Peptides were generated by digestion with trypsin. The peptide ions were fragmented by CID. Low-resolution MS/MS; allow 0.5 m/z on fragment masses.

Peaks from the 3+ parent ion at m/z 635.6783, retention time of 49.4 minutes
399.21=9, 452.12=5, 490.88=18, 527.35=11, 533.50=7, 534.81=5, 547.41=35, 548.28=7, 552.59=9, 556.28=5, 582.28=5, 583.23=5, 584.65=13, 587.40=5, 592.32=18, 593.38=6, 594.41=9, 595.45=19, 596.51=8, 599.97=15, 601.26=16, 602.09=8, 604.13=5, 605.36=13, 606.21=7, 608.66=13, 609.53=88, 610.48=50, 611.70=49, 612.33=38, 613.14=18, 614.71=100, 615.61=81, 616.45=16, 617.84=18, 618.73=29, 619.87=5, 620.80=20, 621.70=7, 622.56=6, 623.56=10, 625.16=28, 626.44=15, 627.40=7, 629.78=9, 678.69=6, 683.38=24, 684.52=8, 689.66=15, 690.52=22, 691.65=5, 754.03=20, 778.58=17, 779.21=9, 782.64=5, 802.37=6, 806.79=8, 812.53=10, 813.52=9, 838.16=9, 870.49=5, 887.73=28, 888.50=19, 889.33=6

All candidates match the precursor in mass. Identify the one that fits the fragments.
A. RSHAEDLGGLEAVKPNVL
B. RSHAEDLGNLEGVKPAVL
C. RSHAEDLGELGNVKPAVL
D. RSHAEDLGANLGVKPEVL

B, sequence RSHAEDLGNLEGVKPAVL.

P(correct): 99%
Ion assignments: b(10)^2+ at 547.41, b(17)^2+ at 887.73, y(7) at 683.38, b(14)^2+ or y(15)-18^2+ at 754.03, b(9)^2+ at 490.88, y(6) at 626.44, y(12)^2+ at 605.36, y(5) at 527.35, y(8) at 812.53, y(4) at 399.21, b(16)^2+ at 838.16, precursor-18^3+ at 629.78, y(7) iso1 at 684.52, y(6) iso1 at 627.40, b(15)^2+ at 802.37, b(4) at 452.12